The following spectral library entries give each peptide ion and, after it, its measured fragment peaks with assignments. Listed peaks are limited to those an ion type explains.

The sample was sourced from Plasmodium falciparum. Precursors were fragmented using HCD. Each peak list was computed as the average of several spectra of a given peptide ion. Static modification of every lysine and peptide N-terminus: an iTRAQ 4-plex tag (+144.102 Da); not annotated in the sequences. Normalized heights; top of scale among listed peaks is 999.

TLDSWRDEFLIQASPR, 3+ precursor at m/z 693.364
145.11 88 cleaved tag
158.09 97 y1-NH3
159.09 64 Imm-W
175.12 161 y1
218.16 102 a1
246.16 43 b1
255.14 74 y2-NH3
272.17 122 y2
342.18 36 y3-NH3
359.20 140 y3
359.24 46 b2
412.23 56 y4-H2O
430.24 353 y4
452.24 96 b6++
474.27 825 b3
509.76 311 b7++
540.29 84 y5-H2O
541.27 111 y5-NH3
543.29 56 b4-H2O
545.25 69 int DSWR
558.30 745 y5
561.30 70 b4
574.28 370 b8++
647.81 403 b9++
666.36 63 y11++
671.38 540 y6
687.36 261 p-H2O+++
704.35 327 b10++
759.39 51 y12++
759.90 53 y12++ M+1
760.90 83 b11++
761.39 94 b11++ M+1
784.47 217 y7
802.91 999 y13++
824.93 149 b12++
886.45 31 b6-NH3
916.97 365 y15++
931.54 185 y8
952.48 32 b15++
1060.58 79 y9
1175.61 32 y10
How sure: firm